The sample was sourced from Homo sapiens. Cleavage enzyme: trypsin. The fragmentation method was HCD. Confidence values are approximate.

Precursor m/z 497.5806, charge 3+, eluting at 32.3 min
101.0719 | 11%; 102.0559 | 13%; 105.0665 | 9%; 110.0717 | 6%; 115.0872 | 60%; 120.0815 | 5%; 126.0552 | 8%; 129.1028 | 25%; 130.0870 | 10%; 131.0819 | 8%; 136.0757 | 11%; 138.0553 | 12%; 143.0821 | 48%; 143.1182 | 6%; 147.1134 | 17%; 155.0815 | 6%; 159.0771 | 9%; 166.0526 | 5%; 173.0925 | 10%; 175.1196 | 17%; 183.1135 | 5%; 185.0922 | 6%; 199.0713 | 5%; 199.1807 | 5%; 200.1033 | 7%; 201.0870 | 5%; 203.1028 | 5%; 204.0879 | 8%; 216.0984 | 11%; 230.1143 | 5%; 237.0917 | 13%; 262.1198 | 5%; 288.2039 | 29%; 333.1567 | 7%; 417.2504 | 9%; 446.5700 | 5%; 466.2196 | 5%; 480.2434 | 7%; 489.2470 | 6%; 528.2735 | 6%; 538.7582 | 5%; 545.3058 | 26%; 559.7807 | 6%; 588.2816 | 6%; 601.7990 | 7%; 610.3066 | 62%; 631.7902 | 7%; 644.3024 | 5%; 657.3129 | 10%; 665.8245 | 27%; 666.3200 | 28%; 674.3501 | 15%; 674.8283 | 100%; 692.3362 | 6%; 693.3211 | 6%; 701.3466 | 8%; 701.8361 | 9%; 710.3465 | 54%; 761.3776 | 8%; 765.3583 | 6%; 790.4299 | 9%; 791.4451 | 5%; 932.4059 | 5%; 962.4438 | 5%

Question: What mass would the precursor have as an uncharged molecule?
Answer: 1489.720 Da; that is (m/z − 1.00728) times 3.

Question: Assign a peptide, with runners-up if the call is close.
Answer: AAETRNSSEQELR
P(correct): 99%
Could also be: nothing close

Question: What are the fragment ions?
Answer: 175.1196 (y1), 288.2039 (y2), 417.2504 (y3), 545.3058 (y4), 674.3501 (y5), 761.3776 (y6), 559.7807 (y9++), 610.3066 (y10++), 674.8283 (y11++), 710.3465 (y12++), 143.0821 (b2), 601.7990 (y10-NH3++), 665.8245 (y11-H2O++), 666.3200 (y11-NH3++), 701.3466 (y12-H2O++), 701.8361 (y12-NH3++), 115.0872 (a2), 173.0925 (AE-CO internal), 201.0870 (AE internal), 101.0719 (imm Q), 102.0559 (imm E)

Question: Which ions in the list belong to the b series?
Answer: b2.

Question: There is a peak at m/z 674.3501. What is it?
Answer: m/z 674.3501 is y5: the last 5 residues (EQELR), charge 1+.

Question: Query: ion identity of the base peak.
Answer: That's y11++ at m/z 674.8283, in other words the last 11 residues (ETRNSSEQELR), charge 2+.